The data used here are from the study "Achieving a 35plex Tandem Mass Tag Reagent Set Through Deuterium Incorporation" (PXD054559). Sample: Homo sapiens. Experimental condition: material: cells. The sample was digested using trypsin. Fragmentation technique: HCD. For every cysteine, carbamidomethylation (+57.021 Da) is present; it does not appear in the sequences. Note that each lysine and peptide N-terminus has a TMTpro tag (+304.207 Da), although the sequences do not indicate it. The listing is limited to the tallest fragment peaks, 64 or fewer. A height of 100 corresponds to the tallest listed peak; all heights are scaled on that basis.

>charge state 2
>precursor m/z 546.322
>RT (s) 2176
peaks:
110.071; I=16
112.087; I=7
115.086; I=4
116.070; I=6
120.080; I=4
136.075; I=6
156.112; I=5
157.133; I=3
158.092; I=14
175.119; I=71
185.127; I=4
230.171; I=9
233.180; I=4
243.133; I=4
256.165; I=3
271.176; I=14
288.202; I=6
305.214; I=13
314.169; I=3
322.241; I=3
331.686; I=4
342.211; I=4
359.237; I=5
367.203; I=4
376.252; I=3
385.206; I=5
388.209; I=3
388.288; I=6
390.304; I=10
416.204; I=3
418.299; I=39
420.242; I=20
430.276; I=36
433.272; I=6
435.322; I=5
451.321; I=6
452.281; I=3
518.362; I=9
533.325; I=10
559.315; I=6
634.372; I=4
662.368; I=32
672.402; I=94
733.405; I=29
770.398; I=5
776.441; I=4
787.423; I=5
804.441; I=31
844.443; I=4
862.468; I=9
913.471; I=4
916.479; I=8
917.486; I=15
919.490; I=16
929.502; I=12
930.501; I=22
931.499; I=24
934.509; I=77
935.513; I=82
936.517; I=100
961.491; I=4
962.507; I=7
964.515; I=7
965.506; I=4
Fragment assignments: 112.087 (Imm-R-17), 158.092 (y1-17), 175.119 (y1), 256.165 (internal AAL), 271.176 (y2-17), 288.202 (y2), 305.214 (intact tag), 314.169 (internal LEA), 342.211 (y3-17), 359.237 (y3), 385.206 (internal LEAA), 420.242 (b1), 430.276 (y4), 533.325 (b2), 559.315 (y5), 634.372 (a3), 662.368 (b3), 672.402 (y6), 733.405 (b4), 776.441 (a5), 804.441 (b5)
Proposed peptides: {"DLEAALR": "99%"}
Modifications: only the fixed ones
Formula: C41[13C]7H83N11[15N]2O15
Monoisotopic mass: 1090.6307 Da
From protein: Prolyl 3-hydroxylase 2 (P3H2, Q8IVL5)
Location: 66-72
Measured neutral mass: 1090.629 Da
Order not fixed by the main ion series: none